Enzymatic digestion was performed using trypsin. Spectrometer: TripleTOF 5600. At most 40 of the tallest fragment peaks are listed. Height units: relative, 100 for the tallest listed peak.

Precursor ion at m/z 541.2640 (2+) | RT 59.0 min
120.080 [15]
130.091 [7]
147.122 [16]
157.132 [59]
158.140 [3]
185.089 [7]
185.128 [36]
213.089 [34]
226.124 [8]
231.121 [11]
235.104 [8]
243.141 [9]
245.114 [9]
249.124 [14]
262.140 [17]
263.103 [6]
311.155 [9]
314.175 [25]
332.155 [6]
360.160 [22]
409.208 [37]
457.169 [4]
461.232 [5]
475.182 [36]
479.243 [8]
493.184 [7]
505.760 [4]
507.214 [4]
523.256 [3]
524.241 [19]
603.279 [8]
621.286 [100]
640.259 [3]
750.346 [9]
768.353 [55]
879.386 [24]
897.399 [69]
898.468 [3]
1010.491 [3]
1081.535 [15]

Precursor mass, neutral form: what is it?
It comes to 1080.513 Da, via (m/z − 1.00728) × 2.

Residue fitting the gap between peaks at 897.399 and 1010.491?
Peak-to-peak difference 113.092; matches leucine or isoleucine (L/I), residue mass 113.084.

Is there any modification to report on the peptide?
No, nothing to report.

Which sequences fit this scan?
#1 ALEFPDFDK	0.99

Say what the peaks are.
  621.29 y(5)
  897.40 y(7)
  157.13 a(2)
  768.35 y(6)
  409.21 y(3)
  475.18 int PDFD
  185.13 b(2)
  314.18 b(3)
  879.39 y(7)-H2O
  524.24 y(4)
  262.14 y(2)
  120.08 imm F
  750.35 y(6)-H2O
  245.11 y(2)-NH3
  603.28 y(5)-H2O
  263.10 int DF
  461.23 b(4)
  507.21 y(4)-NH3
  1010.49 y(8)

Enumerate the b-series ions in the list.
b2, b3 and b4.

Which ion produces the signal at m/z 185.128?
The ion b(2) gives the peak at m/z 185.128; it corresponds to the first 2 residues (AL), charge 1+.

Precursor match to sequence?
The calculated m/z is 541.2637, so the error is +0.6 ppm.

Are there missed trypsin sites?
No missed sites.